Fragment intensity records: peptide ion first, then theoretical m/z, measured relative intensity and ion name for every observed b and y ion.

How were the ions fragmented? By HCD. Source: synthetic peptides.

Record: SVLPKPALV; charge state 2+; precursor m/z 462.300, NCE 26
118.086	13.0 y1+
187.108	70.0 b2+
231.170	4.0 y2+
300.192	16.0 b3+
312.708	13.0 y6++
369.250	26.0 y7++
399.260	33.0 y4+
527.355	7.0 y5+
624.408	100.0 y6+
693.429	5.0 b7+
737.492	40.0 y7+
806.513	6.0 b8+

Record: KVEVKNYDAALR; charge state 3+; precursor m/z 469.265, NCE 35
175.119	32.3 y1+
228.171	18.5 b2+
288.203	10.8 y2+
349.713	3.1 b6++
357.213	7.7 b3+
359.240	27.7 y3+
430.277	100.0 y4+
456.282	10.8 b4+
475.756	27.7 y8++
488.759	1.5 b8++
525.291	10.8 y9++
545.304	69.2 y5+
584.377	6.2 b5+
589.812	7.7 y10++
639.346	13.9 y11++
708.367	47.7 y6+
822.410	49.2 y7+
950.505	13.9 y8+
1049.574	4.6 y9+

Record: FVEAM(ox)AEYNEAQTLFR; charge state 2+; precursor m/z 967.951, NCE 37
175.119	55.0 y1+
247.144	100.0 b2+
322.187	30.0 y2+
376.187	43.0 b3+
435.271	21.0 y3+
447.224	19.0 b4+
536.319	35.0 y4+
594.259	4.0 b5+
664.378	23.0 y5+
735.415	66.0 y6+
794.339	1.0 b7+
864.457	25.0 y7+
978.500	55.0 y8+
1141.564	87.0 y9+
1270.606	47.0 y10+
1341.643	62.0 y11+
1488.679	2.0 y12+
1559.716	1.0 y13+

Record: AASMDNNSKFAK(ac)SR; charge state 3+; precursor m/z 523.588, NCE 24
143.081	16.0 b2+
230.114	3.0 b3+
432.257	1.0 y3+
547.291	5.0 y9++
604.805	23.0 y10++
650.362	4.0 y5+
670.325	18.0 y11++
713.841	100.0 y12++
749.359	9.0 y13++

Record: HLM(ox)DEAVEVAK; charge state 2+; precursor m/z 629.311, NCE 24
147.113	21.0 y1+
218.150	37.0 y2+
251.150	81.0 b2+
317.218	19.0 y3+
398.186	5.0 b3+
406.684	5.0 b7++
446.261	10.0 y4+
471.205	18.0 b8++
513.213	9.0 b4+
520.740	17.0 b9++
545.329	6.0 y5+
560.781	18.0 y10++
616.366	8.0 y6+
642.255	9.0 b5+
713.292	14.0 b6+
745.409	13.0 y7+
812.361	28.0 b7+
860.436	17.0 y8+
941.403	64.0 b8+
1007.471	100.0 y9+
1040.472	44.0 b9+
1111.509	32.0 b10+
1120.555	29.0 y10+

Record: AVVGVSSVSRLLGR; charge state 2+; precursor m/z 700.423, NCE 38
171.113	100.0 b2+
175.119	61.0 y1+
232.140	18.0 y2+
270.181	19.0 b3+
327.203	60.0 b4+
345.224	9.0 y3+
426.271	8.0 b5+
444.275	7.0 y8++
458.309	20.0 y4+
487.791	7.0 y9++
537.325	9.0 y10++
565.836	20.0 y11++
615.370	70.0 y12++
664.904	11.0 y13++
701.442	5.0 y6+
887.542	8.0 y8+
942.537	10.0 b10+
974.574	38.0 y9+
1055.621	7.0 b11+
1073.643	17.0 y10+
1130.664	16.0 y11+
1168.705	5.0 b12+
1225.726	18.0 b13+
1229.732	10.0 y12+